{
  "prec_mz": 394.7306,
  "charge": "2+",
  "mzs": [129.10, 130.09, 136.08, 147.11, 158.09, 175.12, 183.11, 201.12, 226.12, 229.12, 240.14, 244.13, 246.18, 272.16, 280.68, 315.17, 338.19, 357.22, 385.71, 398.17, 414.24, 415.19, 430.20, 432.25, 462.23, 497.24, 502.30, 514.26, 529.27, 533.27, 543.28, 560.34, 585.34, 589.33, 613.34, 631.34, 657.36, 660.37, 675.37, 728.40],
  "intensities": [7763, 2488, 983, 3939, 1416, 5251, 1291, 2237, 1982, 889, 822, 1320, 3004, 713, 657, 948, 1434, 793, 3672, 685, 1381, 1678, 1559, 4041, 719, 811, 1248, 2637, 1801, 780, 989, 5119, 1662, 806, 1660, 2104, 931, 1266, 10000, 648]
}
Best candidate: IDKGEVK (confident, 99%)
PTMs: none | Monoisotopic mass: 787.4440 Da | Mass error: +3.4 ppm | Bond coverage: 6 of 6 | Stretches of unproven order: none
Peak assignments: 147.11 = y1, 246.18 = y2, 432.25 = y4, 560.34 = y5, 280.68 = y5^2+, 675.37 = y6, 338.19 = y6^2+, 229.12 = b2, 357.22 = b3, 414.24 = b4, 543.28 = b5, 129.10 = y1-H2O, 130.09 = y1-NH3, 272.16 = y5-NH3^2+, 657.36 = y6-H2O, 201.12 = a2, 244.13 = internal DK, 315.17 = internal KGE, 430.20 = internal DKGE

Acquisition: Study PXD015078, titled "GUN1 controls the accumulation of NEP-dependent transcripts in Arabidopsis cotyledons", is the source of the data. Species sampled: Arabidopsis thaliana. Sample details: strain: Col-0; genotype: wild type; material: seedlings (cotyledons); treatment: lincomycin; time: 6 days after sowing; extract: soluble protein fraction. Digestion: trypsin. Mass spectrometer used: Q Exactive.